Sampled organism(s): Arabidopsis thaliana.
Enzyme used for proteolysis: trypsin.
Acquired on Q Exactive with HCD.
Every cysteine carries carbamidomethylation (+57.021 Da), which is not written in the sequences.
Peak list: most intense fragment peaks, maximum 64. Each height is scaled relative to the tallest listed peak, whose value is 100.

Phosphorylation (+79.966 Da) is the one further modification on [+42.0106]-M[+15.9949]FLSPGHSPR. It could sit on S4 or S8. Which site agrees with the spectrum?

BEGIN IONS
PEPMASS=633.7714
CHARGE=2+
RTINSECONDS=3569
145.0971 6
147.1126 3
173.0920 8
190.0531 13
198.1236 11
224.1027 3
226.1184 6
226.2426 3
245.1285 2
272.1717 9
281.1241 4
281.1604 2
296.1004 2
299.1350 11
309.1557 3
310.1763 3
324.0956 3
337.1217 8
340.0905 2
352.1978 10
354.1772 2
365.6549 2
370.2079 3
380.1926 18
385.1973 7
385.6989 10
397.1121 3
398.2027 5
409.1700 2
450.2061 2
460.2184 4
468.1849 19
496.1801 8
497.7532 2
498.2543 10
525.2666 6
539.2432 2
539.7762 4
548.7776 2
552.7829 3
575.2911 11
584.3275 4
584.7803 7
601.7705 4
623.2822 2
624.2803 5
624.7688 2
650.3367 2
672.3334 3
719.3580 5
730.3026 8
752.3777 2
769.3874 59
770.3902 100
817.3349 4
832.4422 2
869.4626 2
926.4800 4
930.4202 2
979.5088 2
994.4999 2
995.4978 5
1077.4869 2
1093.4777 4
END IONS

[+42.0106]-M[+15.9949]FLSPGHS[+79.9663]PR, with S8 as the site. S8 fits y6^2 at 365.6549 and y6 at 730.3026; the alternative, S4, fails to.

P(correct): 95%
Assigned peaks: {"b1": 190.0531, "y2": 272.1717, "b2": 337.1217, "y6": 730.3026, "precursor-H3PO4^2": 584.7803, "y7-H3PO4": 719.3580, "y7": 817.3349, "precursor-CH4SO^2": 601.7705, "precursor-H2O^2": 624.7688, "y9-H3PO4": 979.5088, "y8-H3PO4": 832.4422, "b3": 450.2061, "y6^2": 365.6549, "y9^2": 539.2432, "y9": 1077.4869, "y8": 930.4202, "y7^2": 409.1700}